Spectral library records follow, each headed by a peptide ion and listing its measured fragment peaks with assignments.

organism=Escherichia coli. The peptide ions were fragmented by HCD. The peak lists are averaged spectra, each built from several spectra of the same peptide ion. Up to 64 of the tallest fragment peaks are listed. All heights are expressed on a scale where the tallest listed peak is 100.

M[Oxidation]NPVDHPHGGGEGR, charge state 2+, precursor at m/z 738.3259
> <110.072, 8> Imm-H
> <129.102, 11>
> <169.134, 7>
> <175.119, 12> y1
> <198.087, 9> b2-64
> <217.064, 19>
> <232.141, 25> y2
> <262.086, 35> b2
> <295.140, 5> b3-64
> <312.155, 20> PVD internal
> <359.139, 6> b3
> <383.683, 5> y8(2+)
> <421.219, 6>
> <430.210, 7> a4
> <443.208, 13> y9-18(2+)
> <452.213, 18> y9(2+)
> <458.206, 7> b4
> <475.226, 8> y5
> <492.208, 6> b9-18(2+)
> <532.247, 20> y6
> <573.233, 15> b5
> <598.780, 11> y12-18(2+)
> <607.787, 95> y12(2+)
> <646.293, 12> b6-64
> <664.808, 8> y13(2+)
> <669.305, 16> y7
> <670.297, 13> y7 M+1
> <673.351, 22>
> <674.327, 48>
> <682.296, 11> a6
> <692.307, 9>
> <692.816, 12>
> <697.319, 10>
> <697.820, 11>
> <706.328, 87> precursor-64(2+)
> <710.292, 16> b6
> <720.321, 6>
> <721.311, 7>
> <729.320, 16> precursor-18(2+)
> <766.360, 100> y8
> <903.420, 45> y9
> <1018.443, 18> y10
> <1214.561, 17> y12
Conf.: 0.99

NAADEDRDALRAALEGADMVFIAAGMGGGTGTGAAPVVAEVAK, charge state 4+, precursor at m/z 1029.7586
> <296.198, 8> PVV internal
> <317.220, 8> y3
> <344.184, 20>
> <446.263, 10> y4
> <496.277, 9> PVVAE internal
> <517.300, 19> y5
> <583.326, 26>
> <595.347, 7> PVVAEV internal
> <616.370, 13> y6
> <618.960, 6> b18(3+)
> <695.664, 17> b20(3+)
> <712.384, 6> y17-18(2+)
> <744.687, 14> b21(3+)
> <782.378, 12> b22(3+)
> <806.060, 11> b23(3+)
> <806.396, 24> b15(2+)
> <812.492, 75> y8
> <883.530, 46> y9
> <887.348, 8> b8
> <926.504, 84>
> <927.938, 51> b18(2+)
> <954.568, 24> y10
> <993.457, 45> b19(2+)
> <1011.590, 64> y11
> <1015.011, 17>
> <1021.015, 9>
> <1042.991, 88> b20(2+)
> <1102.534, 8>
> <1112.634, 27> y12
> <1116.530, 100> b21(2+)
> <1151.642, 8> y13-18
> <1159.075, 10>
> <1169.659, 48> y13
> <1173.077, 48> b22(2+)
> <1195.092, 6>
> <1208.594, 44> b23(2+)
> <1216.158, 33>
> <1230.110, 7>
> <1244.111, 40> b24(2+)
> <1270.711, 12> y14
> <1272.620, 44> b25(2+)
> <1324.140, 9>
> <1327.727, 12> y15
> <1338.139, 27> b26(2+)
> <1366.678, 22>
> <1367.136, 24>
> <1367.663, 21>
> <1384.749, 13> y16
> <1395.177, 13>
> <1423.727, 22>
> <1424.173, 14>
> <1424.713, 19>
> <1441.771, 22> y17
> <1611.818, 8>
> <1629.836, 8> y19
> <1653.278, 11>
Conf.: 0.99